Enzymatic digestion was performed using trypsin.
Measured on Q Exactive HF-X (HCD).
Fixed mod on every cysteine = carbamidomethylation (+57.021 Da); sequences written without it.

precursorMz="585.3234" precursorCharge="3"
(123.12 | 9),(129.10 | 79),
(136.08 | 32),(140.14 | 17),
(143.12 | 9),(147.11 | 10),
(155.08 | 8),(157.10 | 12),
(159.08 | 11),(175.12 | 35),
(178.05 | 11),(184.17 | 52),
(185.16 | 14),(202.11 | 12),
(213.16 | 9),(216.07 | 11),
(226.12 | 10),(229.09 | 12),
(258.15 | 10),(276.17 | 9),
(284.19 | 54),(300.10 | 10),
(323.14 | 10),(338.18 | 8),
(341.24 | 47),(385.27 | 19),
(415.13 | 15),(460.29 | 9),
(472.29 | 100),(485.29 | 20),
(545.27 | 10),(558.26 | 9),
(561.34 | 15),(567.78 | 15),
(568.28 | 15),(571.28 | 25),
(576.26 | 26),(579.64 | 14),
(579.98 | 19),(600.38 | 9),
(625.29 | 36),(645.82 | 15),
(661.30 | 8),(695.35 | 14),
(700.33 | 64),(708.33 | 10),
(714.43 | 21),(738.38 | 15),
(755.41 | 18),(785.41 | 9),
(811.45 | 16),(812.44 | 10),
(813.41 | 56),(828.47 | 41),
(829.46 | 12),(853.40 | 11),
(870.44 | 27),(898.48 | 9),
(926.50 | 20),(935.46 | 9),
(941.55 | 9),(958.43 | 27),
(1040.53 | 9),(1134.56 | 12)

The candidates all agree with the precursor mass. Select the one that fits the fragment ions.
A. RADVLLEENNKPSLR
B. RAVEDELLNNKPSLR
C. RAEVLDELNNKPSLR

Result: B, RAVEDELLNNKPSLR. The number of matched b and y ions is 7 for A, 11 for B and 9 for C.

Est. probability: 99%
Ions assigned: y(4)+ (472.29), b(6)+ (700.33), b(7)+ (813.41), y(7)+ (828.47), y(1)+ (175.12), b(5)+ (571.28), y(6)+ (714.43), b(8)+ (926.50), parent-NH3+++ iso1 (579.98), y(7)-NH3+ (811.45), parent-NH3+++ (579.64), y(8)+ (941.55), y(5)+ (600.38), a(7)+ (785.41), b(9)+ (1040.53)